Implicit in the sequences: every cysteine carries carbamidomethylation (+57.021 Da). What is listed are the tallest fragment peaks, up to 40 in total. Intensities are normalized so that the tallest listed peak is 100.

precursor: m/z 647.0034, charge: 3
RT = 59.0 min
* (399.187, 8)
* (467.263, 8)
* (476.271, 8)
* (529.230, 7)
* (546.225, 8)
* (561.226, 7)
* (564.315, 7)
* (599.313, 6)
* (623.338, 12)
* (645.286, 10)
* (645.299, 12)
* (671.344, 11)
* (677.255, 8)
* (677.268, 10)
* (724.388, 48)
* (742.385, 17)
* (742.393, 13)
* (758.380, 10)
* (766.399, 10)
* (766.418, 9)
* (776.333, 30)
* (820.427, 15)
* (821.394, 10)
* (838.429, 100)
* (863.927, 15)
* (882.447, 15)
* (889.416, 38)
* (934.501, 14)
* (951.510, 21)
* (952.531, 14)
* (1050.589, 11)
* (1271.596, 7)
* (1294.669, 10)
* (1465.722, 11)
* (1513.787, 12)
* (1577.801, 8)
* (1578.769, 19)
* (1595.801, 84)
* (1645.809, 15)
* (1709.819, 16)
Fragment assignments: y4 (476.271), y5 +F (623.338), y6 +T (724.388), y7 +N (838.429), y8 +L (951.510), y9 +V (1050.589), y10^2+ +M(+15.99) (599.313), y14 (1595.801), y15^2+ +M (863.927), b6 (671.344), b7 +A (742.385), b8 +M(+15.99) (889.416), y7-H2O (820.427), y7-NH3 (821.394), y8-NH3 (934.501), y8-H2O^2+ (467.263), y14-H2O (1577.801), y14-NH3 (1578.769), y15-NH3 (1709.819), internal PTEA (399.187), internal PTEAM(+15.99) (546.225)
Hits:
1. VIMPTEAM(+15.99)VLNTFESIK	firm
Modified residues: oxidation on M8
Monoisotopic mass: 1937.9842 Da
Precursor mass error: +2.1 ppm
Matched intensity: 69%
Cleavages seen: 10 of 16
Species: Chryseobacterium nematophagum
Order taken from the database: V1-I2, P4-E6, E14-K17

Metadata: Organism of origin: Chryseobacterium nematophagum. Digestion was done with trypsin. Instrument | timsTOF HT.